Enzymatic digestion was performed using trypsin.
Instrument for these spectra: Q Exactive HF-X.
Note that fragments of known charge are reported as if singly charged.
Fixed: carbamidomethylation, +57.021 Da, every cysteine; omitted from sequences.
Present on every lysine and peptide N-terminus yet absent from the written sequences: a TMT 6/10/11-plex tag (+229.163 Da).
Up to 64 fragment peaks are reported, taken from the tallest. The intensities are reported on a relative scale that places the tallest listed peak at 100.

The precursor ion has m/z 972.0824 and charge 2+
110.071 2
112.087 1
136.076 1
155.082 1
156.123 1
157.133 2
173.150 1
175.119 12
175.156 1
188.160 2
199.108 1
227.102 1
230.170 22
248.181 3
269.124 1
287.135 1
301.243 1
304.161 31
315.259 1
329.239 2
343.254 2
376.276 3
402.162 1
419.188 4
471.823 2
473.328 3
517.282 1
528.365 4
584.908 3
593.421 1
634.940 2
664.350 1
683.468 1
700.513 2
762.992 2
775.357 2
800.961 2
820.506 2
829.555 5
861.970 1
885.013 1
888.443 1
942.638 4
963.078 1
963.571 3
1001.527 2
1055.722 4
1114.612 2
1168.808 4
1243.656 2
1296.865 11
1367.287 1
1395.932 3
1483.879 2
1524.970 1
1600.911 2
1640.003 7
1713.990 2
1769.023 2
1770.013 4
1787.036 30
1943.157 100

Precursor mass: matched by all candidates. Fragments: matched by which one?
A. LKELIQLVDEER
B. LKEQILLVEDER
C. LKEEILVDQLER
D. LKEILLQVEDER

Answer D: LKEILLQVEDER. Tally of matched b and y ions: 19 for A, 18 for B, 13 for C and 23 for D.

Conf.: 0.99
Matched peaks:
m/z 1943.157: precursor
m/z 304.161: y2
m/z 230.170: tag ion
m/z 175.119: y1
m/z 1296.865: b7
m/z 1640.003: b10
m/z 829.555: b3
m/z 942.638: b4
m/z 1055.722: b5
m/z 419.188: y3
m/z 1168.808: b6
m/z 963.571: precursor-NH3++
m/z 1395.932: b8
m/z 584.908: b6++
m/z 700.513: b2
m/z 343.254: b1
m/z 762.992: b9++
m/z 1001.527: y8
m/z 820.506: b10++
m/z 1114.612: y9
m/z 1600.911: y11
m/z 1243.656: y10
m/z 775.357: y6
m/z 800.961: y11++
m/z 888.443: y7
m/z 1524.970: b9
m/z 963.078: precursor-H2O++
m/z 287.135: y2-NH3
m/z 402.162: y3-NH3
m/z 112.087: imm. R-NH3
m/z 315.259: a1